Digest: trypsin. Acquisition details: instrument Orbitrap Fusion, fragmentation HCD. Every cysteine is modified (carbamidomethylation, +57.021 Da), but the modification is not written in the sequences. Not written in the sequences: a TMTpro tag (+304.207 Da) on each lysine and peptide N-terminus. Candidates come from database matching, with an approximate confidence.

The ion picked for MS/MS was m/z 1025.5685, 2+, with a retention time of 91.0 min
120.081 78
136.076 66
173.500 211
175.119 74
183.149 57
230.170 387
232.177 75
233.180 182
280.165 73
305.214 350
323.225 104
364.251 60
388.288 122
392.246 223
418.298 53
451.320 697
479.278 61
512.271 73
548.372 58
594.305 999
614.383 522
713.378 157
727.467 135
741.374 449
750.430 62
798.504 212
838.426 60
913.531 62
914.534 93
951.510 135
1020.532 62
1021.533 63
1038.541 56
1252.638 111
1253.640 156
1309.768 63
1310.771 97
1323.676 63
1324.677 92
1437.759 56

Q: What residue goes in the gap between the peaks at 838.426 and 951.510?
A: The gap is 113.084, which matches leucine or isoleucine (L/I), residue mass 113.084.

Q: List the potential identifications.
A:
  SSDFPLSVDAIYK, probability 99%

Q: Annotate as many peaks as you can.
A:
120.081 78 F immonium
136.076 66 Y immonium
173.500 211 ?
175.119 74 ?
183.149 57 ?
230.170 387 ?
232.177 75 ?
233.180 182 ?
280.165 73 ?
305.214 350 whole tag
323.225 104 ?
364.251 60 a1
388.288 122 ?
392.246 223 b1
418.298 53 ?
451.320 697 y1
479.278 61 b2
512.271 73 int(PLSVD)
548.372 58 ?
594.305 999 b3
614.383 522 y2
713.378 157 a4
727.467 135 y3
741.374 449 b4
750.430 62 ?
798.504 212 y4
838.426 60 b5
913.531 62 y5
914.534 93 ?
951.510 135 b6
1020.532 62 b7-H2O
1021.533 63 b7-H2O+i
1038.541 56 b7
1252.638 111 b9
1253.640 156 b9+i
1309.768 63 y9
1310.771 97 y9+i
1323.676 63 b10
1324.677 92 b10+i
1437.759 56 ?

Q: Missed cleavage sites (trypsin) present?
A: The peptide contains none.